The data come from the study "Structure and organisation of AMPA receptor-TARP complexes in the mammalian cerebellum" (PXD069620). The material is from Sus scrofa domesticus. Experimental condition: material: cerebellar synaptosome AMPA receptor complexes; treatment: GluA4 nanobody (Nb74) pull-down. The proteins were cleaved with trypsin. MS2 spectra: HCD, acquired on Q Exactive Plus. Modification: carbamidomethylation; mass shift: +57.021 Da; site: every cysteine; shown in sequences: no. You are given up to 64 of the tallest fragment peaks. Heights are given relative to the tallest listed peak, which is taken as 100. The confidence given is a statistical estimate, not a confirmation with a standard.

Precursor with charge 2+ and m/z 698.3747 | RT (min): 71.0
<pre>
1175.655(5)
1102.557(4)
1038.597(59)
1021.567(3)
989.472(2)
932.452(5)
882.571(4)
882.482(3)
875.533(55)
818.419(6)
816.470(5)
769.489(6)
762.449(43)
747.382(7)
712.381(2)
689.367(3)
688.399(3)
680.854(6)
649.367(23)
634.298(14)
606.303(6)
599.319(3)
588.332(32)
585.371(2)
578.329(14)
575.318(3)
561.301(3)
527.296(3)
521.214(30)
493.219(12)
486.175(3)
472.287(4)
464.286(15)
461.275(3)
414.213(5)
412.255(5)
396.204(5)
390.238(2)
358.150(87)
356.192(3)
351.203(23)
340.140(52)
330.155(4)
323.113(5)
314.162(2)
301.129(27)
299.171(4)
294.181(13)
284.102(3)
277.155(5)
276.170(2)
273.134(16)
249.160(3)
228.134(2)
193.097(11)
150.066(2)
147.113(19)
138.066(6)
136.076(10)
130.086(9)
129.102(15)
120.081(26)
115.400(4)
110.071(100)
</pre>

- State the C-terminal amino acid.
  The residue is lysine (K).

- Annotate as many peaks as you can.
  147.113: y1; 294.181: y2; 351.203: y3; 464.286: y4; 578.329: y5; 649.367: y6; 762.449: y7; 875.533: y8; 1038.597: y9; 1175.655: y10; 588.332: y10^2; 358.150: b3; 521.214: b4; 634.298: b5; 747.382: b6; 818.419: b7; 1102.557: b10; 129.102: y1-H2O; 130.086: y1-NH3; 276.170: y2-H2O; 277.155: y2-NH3; 561.301: y5-NH3; 1021.567: y9-NH3; 340.140: b3-H2O; 193.097: a2; 330.155: a3; 493.219: a4; 606.303: a5; 689.367: parent-H2O^2; 228.134: internal NL; 273.134: internal YH-CO; 299.171: internal IAN; 301.129: internal YH; 356.192: internal ANLG; 390.238: internal YII; 412.255: internal IIAN; 414.213: internal HYI; 461.275: internal YIIA; 527.296: internal HYII; 110.071: immonium H; 120.081: immonium F; 136.076: immonium Y

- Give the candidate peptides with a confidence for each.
  1) GYHYIIANLGFK	almost certain

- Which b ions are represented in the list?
  b3, b4, b5, b6, b7 and b10.

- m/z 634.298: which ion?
  m/z 634.298 is labelled b5, which refers to the first 5 residues (GYHYI), charge 1+.

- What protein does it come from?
  Glutamate receptor (A0A480ECV5), residues 234 to 245 (not unique: other genes encoding it, 9).